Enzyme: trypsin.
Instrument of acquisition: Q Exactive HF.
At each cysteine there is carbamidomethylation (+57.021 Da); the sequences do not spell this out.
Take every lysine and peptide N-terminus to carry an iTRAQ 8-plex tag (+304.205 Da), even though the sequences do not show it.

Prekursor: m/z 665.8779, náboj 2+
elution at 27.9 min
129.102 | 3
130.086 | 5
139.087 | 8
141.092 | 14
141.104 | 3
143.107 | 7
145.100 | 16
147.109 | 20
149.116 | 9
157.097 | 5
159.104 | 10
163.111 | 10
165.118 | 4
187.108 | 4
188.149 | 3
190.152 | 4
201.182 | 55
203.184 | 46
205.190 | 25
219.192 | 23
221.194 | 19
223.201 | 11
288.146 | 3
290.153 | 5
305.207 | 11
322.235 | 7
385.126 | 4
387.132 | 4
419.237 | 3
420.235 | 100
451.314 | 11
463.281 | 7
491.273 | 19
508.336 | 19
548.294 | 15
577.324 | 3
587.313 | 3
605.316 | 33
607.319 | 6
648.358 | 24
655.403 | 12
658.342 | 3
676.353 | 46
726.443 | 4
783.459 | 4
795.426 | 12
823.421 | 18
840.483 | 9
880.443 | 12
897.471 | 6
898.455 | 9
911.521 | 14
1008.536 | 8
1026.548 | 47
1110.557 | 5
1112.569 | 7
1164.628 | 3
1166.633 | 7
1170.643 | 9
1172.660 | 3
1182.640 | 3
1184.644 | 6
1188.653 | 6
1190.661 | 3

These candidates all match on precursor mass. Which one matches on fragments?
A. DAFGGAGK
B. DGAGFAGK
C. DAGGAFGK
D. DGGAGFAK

Option C: DAGGAFGK.

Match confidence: 0.99
Peak annotations: y1 451.31, y2 508.34, y3 655.40, y4 726.44, y5 783.46, y6 840.48, y7 911.52, b1 420.24, b2 491.27, b3 548.29, b4 605.32, b5 676.35, b6 823.42, b7 880.44, b5-H2O 658.34, a2 463.28, a4 577.32, a5 648.36, a6 795.43